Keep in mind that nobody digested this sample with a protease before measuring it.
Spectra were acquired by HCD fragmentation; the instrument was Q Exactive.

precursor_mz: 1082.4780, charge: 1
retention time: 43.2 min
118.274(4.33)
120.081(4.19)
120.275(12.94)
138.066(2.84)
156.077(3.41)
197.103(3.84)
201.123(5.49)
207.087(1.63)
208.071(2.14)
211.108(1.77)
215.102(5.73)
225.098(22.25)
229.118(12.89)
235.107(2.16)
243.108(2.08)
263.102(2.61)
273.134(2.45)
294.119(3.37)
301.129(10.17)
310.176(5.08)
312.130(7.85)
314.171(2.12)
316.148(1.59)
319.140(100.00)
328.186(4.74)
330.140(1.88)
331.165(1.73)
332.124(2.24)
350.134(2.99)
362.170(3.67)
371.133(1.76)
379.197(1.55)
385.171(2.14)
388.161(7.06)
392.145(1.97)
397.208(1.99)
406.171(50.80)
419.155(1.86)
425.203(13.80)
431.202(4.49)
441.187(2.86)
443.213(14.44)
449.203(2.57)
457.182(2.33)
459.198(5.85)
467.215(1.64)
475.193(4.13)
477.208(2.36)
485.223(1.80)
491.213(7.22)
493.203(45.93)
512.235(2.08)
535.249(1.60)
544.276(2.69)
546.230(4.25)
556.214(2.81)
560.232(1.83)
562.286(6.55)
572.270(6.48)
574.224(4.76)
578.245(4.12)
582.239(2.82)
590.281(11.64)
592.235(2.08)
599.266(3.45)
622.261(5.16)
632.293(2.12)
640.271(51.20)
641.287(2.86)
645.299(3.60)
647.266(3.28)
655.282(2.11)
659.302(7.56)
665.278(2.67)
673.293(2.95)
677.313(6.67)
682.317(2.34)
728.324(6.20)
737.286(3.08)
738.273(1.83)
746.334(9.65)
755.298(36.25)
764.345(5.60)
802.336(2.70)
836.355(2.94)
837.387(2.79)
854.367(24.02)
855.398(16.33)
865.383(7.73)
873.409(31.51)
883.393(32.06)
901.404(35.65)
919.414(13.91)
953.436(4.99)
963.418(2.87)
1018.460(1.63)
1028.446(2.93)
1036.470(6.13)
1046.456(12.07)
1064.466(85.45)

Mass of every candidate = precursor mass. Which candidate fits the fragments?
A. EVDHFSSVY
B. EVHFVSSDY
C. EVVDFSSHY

C fits best.

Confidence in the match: 0.99
Matched peaks: y2 = 319.140; y3 = 406.171; y4 = 493.203; y5 = 640.271; y6 = 755.298; y7 = 854.367; y8 = 953.436; b2 = 229.118; b3 = 328.186; b4 = 443.213; b5 = 590.281; b6 = 677.313; b7 = 764.345; b8 = 901.404; y2-H2O = 301.129; y3-H2O = 388.161; y4-H2O = 475.193; y5-H2O = 622.261; y6-H2O = 737.286; y7-H2O = 836.355; b4-H2O = 425.203; b5-H2O = 572.270; b6-H2O = 659.302; b7-H2O = 746.334; b8-H2O = 883.393; a2 = 201.123; a5 = 562.286; a8 = 873.409; p-H2O = 1064.466; SH-CO internal = 197.103; SH-H2O internal = 207.087; VD internal = 215.102; SH internal = 225.098; FS internal = 235.107; DF internal = 263.102; SSH-H2O internal = 294.119; SSH internal = 312.130; VVD internal = 314.171; DFS-H2O internal = 332.124; DFS internal = 350.134; VDF internal = 362.170; VDFS internal = 449.203; FSSH internal = 459.198; immonium F = 120.081